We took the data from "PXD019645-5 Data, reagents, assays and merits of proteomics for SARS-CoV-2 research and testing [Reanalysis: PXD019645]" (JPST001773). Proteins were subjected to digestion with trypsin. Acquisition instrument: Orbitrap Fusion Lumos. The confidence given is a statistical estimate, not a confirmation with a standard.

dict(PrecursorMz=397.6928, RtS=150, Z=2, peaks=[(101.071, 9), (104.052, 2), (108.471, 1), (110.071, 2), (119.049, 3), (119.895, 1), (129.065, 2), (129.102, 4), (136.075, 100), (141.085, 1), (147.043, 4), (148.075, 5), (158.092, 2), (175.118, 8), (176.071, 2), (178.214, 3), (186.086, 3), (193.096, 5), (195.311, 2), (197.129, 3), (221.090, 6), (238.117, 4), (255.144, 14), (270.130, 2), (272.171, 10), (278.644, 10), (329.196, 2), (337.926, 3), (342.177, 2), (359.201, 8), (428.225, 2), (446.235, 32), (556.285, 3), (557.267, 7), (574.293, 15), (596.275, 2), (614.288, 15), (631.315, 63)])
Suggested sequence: YGQSSPR
Posterior probability: 0.99
Mods: none
Explained intensity: 87%
Cleavages seen: 6 of 6
Labelled peaks:
101.071 Q immonium
136.075 Y immonium
158.092 y1-NH3
175.118 y1
186.086 GQ internal
193.096 a2
221.090 b2
255.144 y2-NH3
272.171 y2
278.644 y5-H2O^2
342.177 y3-NH3
359.201 y3
428.225 y4-H2O
446.235 y4
556.285 y5-H2O
557.267 y5-NH3
574.293 y5
614.288 y6-NH3
631.315 y6